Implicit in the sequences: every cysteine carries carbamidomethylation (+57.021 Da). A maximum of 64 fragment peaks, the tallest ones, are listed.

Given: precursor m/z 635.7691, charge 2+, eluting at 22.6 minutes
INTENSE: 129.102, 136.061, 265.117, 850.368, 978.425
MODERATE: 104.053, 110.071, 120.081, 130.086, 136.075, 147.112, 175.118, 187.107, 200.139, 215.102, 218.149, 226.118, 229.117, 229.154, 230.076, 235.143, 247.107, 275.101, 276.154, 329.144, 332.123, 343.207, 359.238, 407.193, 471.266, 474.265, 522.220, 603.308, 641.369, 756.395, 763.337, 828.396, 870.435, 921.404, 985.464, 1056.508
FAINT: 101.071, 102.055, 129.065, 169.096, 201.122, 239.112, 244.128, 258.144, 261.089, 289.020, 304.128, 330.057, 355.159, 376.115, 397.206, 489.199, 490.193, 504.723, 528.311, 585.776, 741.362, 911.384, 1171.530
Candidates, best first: {"EYGASCEDIAR": 0.99}
Chemical formula: C51H79N15O21S
Monoisotopic mass: 1269.5296 Da
Error: -4.7 ppm
Intensity explained: 32%
Protein: Dihydrolipoyl dehydrogenase (LOC116287806, A0A6P8H1U8)
Order taken from the database: E1-Y2, I9-A10
Matched peaks: a_1 (102.055), imm Y (136.075), y_1 (175.118), a_2 (265.117), b_2-H2O (275.101), b_3-H2O (332.123), y_3 (359.238), y_4 (474.265), b_5-H2O (490.193), y_5 (603.308), y_6 (763.337), y_7 (850.368), y_8 (921.404), y_9 (978.425)

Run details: The biological source of the sample is Actinia fragacea. Sample conditions: extract: SDT buffer protein extract, trypsin digest. Proteolysis was carried out with trypsin. Note that the data were acquired on Q Exactive HF with HCD fragmentation.